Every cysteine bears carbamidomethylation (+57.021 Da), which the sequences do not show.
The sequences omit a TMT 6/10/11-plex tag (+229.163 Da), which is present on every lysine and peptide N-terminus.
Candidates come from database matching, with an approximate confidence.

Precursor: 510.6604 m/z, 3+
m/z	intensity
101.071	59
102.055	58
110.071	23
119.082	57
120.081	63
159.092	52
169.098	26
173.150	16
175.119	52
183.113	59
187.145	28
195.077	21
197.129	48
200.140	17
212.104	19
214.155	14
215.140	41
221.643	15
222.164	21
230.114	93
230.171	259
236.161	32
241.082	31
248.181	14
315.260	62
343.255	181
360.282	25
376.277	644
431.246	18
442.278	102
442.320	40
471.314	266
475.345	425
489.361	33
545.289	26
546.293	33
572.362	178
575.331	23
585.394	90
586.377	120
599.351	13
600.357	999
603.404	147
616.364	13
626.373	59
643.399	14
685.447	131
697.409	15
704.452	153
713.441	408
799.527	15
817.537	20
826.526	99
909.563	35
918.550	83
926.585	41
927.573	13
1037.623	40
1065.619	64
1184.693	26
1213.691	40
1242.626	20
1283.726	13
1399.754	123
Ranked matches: {"IQEILTQVK": "high"}
Modifications: only the fixed ones
Monoisotopic mass: 1528.9594 Da
Explained intensity: 78%
Bonds covered: 8 of 8
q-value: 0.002
Protein match: Insulin-like growth factor 2 mRNA-binding protein 3 (IGF2BP3, O00425)
Protein's organism: Homo sapiens
Measured neutral mass: 1528.959 Da
Order not shown by the fragments: none
Assigned peaks:
101.071,Imm-Q
102.055,Imm-E
187.145,internal LT-CO
197.129,internal LT-H2O
212.104,internal TQ-H2O
215.140,internal LT
230.114,internal TQ
230.171,intact tag
315.260,a_1
343.255,b_1
376.277,y_1
471.314,b_2
475.345,y_2
572.362,a_3
585.394,y_3-H2O
586.377,y_3-NH3
600.357,b_3
603.404,y_3
685.447,a_4
704.452,y_4
713.441,b_4
799.527,y_5-H2O
817.537,y_5
826.526,b_5
909.563,b_6-H2O
927.573,b_6
1037.623,b_7-H2O

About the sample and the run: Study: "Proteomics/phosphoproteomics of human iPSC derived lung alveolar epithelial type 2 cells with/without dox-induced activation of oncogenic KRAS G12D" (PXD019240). The sample material stems from Homo sapiens. Sample details: strain: iPSC line with NKX2-1 GFP and SFTPC tdTomato reporters; material: iPSC-derived alveolar epithelial type 2 cells; genotype: doxycycline-inducible KRAS G12D in AAVS1; extract: whole proteome; tmt mix: doxycycline vs vehicle. Digestion was done with trypsin. Instrument used: Q Exactive HF-X. The peak lists were processed by MaxQuant, which moves fragments of known charge to their 1+ m/z.